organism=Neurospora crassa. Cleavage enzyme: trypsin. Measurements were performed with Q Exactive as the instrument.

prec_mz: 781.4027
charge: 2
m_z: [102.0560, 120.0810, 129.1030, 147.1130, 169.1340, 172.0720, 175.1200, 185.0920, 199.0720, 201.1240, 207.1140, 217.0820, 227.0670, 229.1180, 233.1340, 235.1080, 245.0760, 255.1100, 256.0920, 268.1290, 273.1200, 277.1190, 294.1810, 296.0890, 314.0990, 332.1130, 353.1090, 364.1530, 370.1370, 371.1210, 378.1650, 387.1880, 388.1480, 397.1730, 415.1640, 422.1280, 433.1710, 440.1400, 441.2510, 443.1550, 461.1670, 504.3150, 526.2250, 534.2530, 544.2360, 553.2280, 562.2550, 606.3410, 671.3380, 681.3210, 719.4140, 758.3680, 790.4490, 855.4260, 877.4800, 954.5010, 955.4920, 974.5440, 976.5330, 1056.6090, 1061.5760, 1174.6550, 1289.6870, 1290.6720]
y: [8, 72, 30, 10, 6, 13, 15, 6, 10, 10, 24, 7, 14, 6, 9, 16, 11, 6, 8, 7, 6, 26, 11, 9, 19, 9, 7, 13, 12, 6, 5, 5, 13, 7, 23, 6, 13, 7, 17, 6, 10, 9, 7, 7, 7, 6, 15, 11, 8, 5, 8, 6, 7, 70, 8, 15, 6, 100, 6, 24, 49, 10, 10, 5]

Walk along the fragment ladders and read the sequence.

Neutral precursor mass: 1560.791 Da, from m/z 781.4027 at charge 2+.

Reading from the C-terminal end, the y series starts at water plus a proton (19.018):
y1 175.1200: +156.1022 = R
y(n) 606.3410: +431.2210 = residues not identified by this step
y(n) 719.4140: +113.0730 = L/I
y(n) 790.4490: +71.0350 = A
y(n) 877.4800: +87.0310 = S
y(n) 974.5440: +97.0640 = P
y(n) 1061.5760: +87.0320 = S
y(n) 1174.6550: +113.0790 = L/I
y(n) 1289.6870: +115.0320 = D
Intact peptide (MH+) less the final y ion: 272.11 = residues not identified by this step

Starting from a proton (1.007), the b series reads from the N-terminus:
b2 172.0720: +171.0647 = a gap consistent with G + N
b3 273.1200: +101.0480 = T
b4 388.1480: +115.0280 = D

Together the steps give [171.0647]TDLSPSAL[431.2210]R, with each open stretch written as its mass. L stands for leucine or isoleucine, which have the same mass.

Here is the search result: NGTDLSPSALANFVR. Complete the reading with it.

171.0647 = NG (calculated 171.064)
431.2210 = ANFV (calculated 431.217)
Whole peptide: calculated 1560.790 Da, measured 1560.791.

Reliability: 99%
Marked peaks:
| m/z | ion |
|---|---|
| 120.0810 | F immonium |
| 172.0720 | b2 |
| 175.1200 | y1 |
| 255.1100 | b3-H2O |
| 256.0920 | b3-NH3 |
| 273.1200 | b3 |
| 370.1370 | b4-H2O |
| 371.1210 | b4-NH3 |
| 387.1880 | int GTDL |
| 388.1480 | b4 |
| 606.3410 | y5 |
| 719.4140 | y6 |
| 790.4490 | y7 |
| 877.4800 | y8 |
| 974.5440 | y9 |
| 1061.5760 | y10 |
| 1174.6550 | y11 |
| 1289.6870 | y12 |